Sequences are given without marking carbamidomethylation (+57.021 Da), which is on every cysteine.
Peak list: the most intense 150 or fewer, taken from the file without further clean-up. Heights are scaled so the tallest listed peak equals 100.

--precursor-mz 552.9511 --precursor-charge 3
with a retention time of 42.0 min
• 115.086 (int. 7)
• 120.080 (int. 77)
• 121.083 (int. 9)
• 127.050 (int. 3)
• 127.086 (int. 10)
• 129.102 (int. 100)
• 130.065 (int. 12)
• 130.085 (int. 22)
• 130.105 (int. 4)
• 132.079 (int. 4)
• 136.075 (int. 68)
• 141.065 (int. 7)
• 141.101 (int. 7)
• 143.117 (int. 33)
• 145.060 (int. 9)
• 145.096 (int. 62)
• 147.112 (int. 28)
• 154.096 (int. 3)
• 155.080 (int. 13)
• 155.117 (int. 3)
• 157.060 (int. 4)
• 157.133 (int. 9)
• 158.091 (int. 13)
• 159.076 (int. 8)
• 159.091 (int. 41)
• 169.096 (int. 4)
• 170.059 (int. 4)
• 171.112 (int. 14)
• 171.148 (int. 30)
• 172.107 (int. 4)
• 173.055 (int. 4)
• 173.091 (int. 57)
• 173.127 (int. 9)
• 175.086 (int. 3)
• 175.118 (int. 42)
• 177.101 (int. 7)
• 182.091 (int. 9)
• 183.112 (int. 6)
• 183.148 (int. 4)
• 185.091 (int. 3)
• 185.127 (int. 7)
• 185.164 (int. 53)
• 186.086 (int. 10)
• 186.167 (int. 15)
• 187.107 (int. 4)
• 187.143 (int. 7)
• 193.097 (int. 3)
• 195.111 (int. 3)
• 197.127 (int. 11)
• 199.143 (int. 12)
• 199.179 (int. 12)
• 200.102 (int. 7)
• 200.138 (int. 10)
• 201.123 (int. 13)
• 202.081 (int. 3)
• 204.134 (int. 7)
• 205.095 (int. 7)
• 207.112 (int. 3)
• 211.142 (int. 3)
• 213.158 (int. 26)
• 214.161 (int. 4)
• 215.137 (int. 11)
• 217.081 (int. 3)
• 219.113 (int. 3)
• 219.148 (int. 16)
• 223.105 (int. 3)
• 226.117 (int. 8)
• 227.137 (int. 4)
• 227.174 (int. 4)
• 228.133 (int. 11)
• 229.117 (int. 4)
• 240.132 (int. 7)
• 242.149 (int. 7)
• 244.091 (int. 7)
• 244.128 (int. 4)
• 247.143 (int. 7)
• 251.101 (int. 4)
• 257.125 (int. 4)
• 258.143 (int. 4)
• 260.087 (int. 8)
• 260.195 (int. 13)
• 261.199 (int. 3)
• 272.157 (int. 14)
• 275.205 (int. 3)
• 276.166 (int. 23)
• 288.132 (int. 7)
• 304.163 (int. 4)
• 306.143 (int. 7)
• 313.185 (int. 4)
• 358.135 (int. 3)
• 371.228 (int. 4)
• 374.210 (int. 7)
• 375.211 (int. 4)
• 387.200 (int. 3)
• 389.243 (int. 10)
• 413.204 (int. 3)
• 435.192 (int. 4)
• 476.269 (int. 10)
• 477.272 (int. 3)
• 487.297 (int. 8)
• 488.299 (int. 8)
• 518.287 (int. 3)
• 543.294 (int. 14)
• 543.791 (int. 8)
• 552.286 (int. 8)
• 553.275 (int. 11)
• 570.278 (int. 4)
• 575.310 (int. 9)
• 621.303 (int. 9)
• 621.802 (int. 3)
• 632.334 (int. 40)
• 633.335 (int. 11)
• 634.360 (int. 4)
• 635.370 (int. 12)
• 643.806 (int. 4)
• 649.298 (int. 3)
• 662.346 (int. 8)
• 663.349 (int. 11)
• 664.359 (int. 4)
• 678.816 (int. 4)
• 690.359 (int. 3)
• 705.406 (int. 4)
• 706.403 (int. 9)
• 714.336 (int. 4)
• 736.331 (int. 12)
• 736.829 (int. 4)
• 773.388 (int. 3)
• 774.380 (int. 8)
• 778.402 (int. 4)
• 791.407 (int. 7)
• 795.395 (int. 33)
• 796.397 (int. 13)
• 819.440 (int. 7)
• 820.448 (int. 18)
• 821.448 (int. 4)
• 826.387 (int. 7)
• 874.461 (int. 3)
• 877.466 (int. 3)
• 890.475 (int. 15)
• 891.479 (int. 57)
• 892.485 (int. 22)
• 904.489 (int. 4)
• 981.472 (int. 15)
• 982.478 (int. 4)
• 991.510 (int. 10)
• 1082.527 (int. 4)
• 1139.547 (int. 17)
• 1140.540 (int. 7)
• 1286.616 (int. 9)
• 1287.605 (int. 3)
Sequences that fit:
  TAVVFGTWYGGENKK, very strong, 99%
PTMs: none
Elemental formula: C77H113N19O22
Calculated monoisotopic mass: 1655.8308 Da
Explained intensity: 41%
Cleavages seen: 14 of 14
Measured neutral mass: 1655.831 Da
Fragment matches: immonium F (120.080), immonium F isotope (121.083), y1-H2O (129.102), y1-NH3 (130.085), y1-H2O isotope (130.105), immonium Y (136.075), a2 (145.096), y1 (147.112), b2-H2O (155.080), immonium W (159.091), b2 (173.091), int(GGE) (244.091), b3 (272.157), y2 (275.205), int(FGT-H2O) (288.132), int(VFG) (304.163), int(FGT) (306.143), int(GGEN) (358.135), b4 (371.228), y3 (389.243), b5 (518.287), y10²⁺ (570.278), b6 (575.310), y6 (632.334), y6 isotope (633.335), y11²⁺ (643.806), y14²⁺ (778.402), y7 (795.395), y7 isotope (796.397), y8 (981.472), y8 isotope (982.478), b10 (1082.527), b11 (1139.547), y11 (1286.616)
Likely also present: LVANAFLAQR (2+, m/z 551.82): y1 (175.118), b2 (213.158), y3 (374.210), y4 (487.297), y5 (634.360), y7 (819.440), y8 (890.475)

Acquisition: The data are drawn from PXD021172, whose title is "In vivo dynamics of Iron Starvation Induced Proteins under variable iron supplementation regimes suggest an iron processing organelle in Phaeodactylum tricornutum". Taxonomy: Phaeodactylum tricornutum. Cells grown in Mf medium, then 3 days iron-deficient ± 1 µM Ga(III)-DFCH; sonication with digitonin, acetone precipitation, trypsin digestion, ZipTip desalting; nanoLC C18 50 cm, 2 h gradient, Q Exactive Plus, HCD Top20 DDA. Peptides were produced with trypsin as the protease. Which instrument? Q Exactive Plus.